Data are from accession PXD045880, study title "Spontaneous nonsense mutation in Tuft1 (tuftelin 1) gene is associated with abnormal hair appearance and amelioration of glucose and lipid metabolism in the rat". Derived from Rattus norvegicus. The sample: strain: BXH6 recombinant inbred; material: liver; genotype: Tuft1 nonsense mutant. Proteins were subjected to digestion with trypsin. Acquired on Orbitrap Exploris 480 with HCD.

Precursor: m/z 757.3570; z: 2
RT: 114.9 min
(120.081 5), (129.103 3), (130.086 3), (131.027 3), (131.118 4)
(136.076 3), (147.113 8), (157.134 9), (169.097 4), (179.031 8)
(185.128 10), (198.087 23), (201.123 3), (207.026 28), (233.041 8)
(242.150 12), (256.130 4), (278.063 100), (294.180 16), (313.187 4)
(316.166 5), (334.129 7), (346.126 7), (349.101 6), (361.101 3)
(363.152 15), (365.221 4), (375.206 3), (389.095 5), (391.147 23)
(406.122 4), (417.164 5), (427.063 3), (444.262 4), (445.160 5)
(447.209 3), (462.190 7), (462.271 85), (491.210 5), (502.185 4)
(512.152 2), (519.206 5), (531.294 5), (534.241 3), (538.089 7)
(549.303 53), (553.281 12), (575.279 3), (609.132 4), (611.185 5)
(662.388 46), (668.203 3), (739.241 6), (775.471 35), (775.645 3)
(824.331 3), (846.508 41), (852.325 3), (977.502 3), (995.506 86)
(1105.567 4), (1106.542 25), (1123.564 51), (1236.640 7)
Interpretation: GC[Methylthio]ALQC[Methylthio]AILSPAFK - almost certain
Modifications: methylthio (MMTS) blocking on C2 and methylthio (MMTS) blocking on C6; Chemical formula: C65H108N16O17S4; Intensity explained: 86%; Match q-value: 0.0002; Precursor neutral mass: 1512.699 Da
Assigned peaks:
(120.081 5) imm F, (129.103 3) y(1)-H2O, (130.086 3) y(1)-NH3, (131.027 3) unassigned, (131.118 4) unassigned
(136.076 3) unassigned, (147.113 8) y(1), (157.134 9) int AL-CO, (169.097 4) int PA, (179.031 8) a(2)
(185.128 10) int AL, (198.087 23) unassigned, (201.123 3) int LS, (207.026 28) b(2), (233.041 8) unassigned
(242.150 12) int LQ, (256.130 4) int SPA, (278.063 100) b(3), (294.180 16) y(2), (313.187 4) int ALQ
(316.166 5) int PAF, (334.129 7) unassigned, (346.126 7) unassigned, (349.101 6) int QC[Methylthio]A, (361.101 3) unassigned
(363.152 15) a(4), (365.221 4) y(3), (375.206 3) unassigned, (389.095 5) unassigned, (391.147 23) b(4)
(406.122 4) unassigned, (417.164 5) unassigned, (427.063 3) unassigned, (444.262 4) y(4)-H2O, (445.160 5) unassigned
(447.209 3) int C[Methylthio]AIL, (462.190 7) unassigned, (462.271 85) y(4), (491.210 5) a(5), (502.185 4) unassigned
(512.152 2) unassigned, (519.206 5) b(5), (531.294 5) y(5)-H2O, (534.241 3) unassigned, (538.089 7) unassigned
(549.303 53) y(5), (553.281 12) y(10)-H2O++, (575.279 3) unassigned, (609.132 4) unassigned, (611.185 5) unassigned
(662.388 46) y(6), (668.203 3) b(6), (739.241 6) b(7), (775.471 35) y(7), (775.645 3) unassigned
(824.331 3) a(8), (846.508 41) y(8), (852.325 3) b(8), (977.502 3) y(9)-H2O, (995.506 86) y(9)
(1105.567 4) unassigned, (1106.542 25) y(10)-NH3, (1123.564 51) y(10), (1236.640 7) y(11)